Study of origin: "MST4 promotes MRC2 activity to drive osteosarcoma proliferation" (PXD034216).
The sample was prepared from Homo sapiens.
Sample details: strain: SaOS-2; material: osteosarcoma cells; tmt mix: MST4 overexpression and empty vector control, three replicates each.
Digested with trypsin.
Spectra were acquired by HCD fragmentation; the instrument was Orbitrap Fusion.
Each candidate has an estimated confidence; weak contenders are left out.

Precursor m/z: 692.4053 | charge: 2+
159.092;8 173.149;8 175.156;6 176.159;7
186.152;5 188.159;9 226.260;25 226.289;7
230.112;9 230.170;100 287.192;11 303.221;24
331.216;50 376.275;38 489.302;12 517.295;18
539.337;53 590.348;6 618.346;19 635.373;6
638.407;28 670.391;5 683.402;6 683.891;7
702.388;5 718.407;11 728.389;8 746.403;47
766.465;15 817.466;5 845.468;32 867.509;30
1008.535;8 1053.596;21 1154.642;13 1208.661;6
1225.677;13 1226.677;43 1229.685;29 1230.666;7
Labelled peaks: intact tag = 230.170; y2+ = 539.337; b1+ = 331.216; b4+ = 746.403; y1+ = 376.275; b5+ = 845.468; y5+ = 867.509; y3+ = 638.407; a1+ = 303.221; y6+ = 1053.596; b3+ = 618.346; b2+ = 517.295; y4+ = 766.465; a2+ = 489.302; a4+ = 718.407; internal TQ = 230.112; b4-H2O+ = 728.389; b6+ = 1008.535; immonium W = 159.092; p-NH3++ = 683.891; p-H2O++ = 683.402; a3+ = 590.348
Matches:
#1 (tmt)-TWTQVYK(tmt)	near certain, 99%
Mods: a TMT 6/10/11-plex tag on the N-terminus and a TMT 6/10/11-plex tag on K7 | Molecular formula: C60[13C]8H104N12[15N]2O16 | Mass error: -0.2 ppm | Cleavages seen: 6 of 6 | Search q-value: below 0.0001 | From protein: DNA topoisomerase 2-beta (TOP2B, Q02880) | Location: 951-957 | Species: Homo sapiens | Measured neutral mass: 1382.796 Da